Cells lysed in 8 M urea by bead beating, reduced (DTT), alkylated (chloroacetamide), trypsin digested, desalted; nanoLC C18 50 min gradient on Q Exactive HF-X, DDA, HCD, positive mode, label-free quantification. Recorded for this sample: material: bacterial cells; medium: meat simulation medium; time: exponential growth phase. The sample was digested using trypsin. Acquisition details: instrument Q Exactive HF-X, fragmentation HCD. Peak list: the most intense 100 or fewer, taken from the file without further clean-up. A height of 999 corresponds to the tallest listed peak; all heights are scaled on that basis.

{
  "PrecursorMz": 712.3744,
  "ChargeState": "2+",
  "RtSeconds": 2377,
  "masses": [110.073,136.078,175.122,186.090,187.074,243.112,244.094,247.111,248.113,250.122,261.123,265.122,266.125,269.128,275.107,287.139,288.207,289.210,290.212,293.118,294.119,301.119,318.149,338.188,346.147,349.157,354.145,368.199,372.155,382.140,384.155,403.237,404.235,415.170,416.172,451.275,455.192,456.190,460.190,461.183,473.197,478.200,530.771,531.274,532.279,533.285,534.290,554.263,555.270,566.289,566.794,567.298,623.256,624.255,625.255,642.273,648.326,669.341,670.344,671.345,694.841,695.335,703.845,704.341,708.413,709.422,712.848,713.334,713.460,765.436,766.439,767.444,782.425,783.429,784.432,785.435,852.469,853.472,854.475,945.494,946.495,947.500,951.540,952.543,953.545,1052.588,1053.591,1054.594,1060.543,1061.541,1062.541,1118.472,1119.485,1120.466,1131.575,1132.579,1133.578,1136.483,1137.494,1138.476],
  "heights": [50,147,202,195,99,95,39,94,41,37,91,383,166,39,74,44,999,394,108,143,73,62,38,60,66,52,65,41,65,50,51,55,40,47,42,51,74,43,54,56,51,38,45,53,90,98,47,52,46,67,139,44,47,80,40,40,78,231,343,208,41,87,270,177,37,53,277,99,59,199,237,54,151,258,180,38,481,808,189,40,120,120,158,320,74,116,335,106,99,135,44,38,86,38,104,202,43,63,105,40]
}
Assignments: 175.122 [y1] | 338.188 [y2] | 451.275 [y3] | 708.413 [y6] | 765.436 [y7] | 852.469 [y8] | 951.540 [y9] | 1052.588 [y10] | 187.074 [b2] | 244.094 [b3] | 372.155 [b4] | 354.145 [b4-18] | 455.192 [b5-18] | 554.263 [b6-18] | 269.128 [internal GQT-18] | 287.139 [internal GQT] | 301.119 [internal DGQ] | 136.078 [imm. Y]
ID: ADGQTVSGGSILYR, 99%
Modified residues: none
Chemical formula: C60H98N18O22
Calculated monoisotopic mass: 1422.7103 Da
Matched intensity: 16%
Bonds covered: 10 of 13
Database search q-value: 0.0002
Protein match: Large ribosomal subunit protein bL27 (rpmA, A0A2R8A123)
Position in protein: 34-47
Taxon: Carnobacterium divergens
Neutral mass: 1422.734 Da
Order not shown by the fragments: A1-D2, G9-I11
Likely also present: EYANYLHEDLR [z=2] - 288.207 [y2] | 293.118 [b2] | 403.237 [y3] | 478.200 [b4] | 532.279 [y4] | 669.341 [y5] | 782.425 [y6] | 945.494 [y7]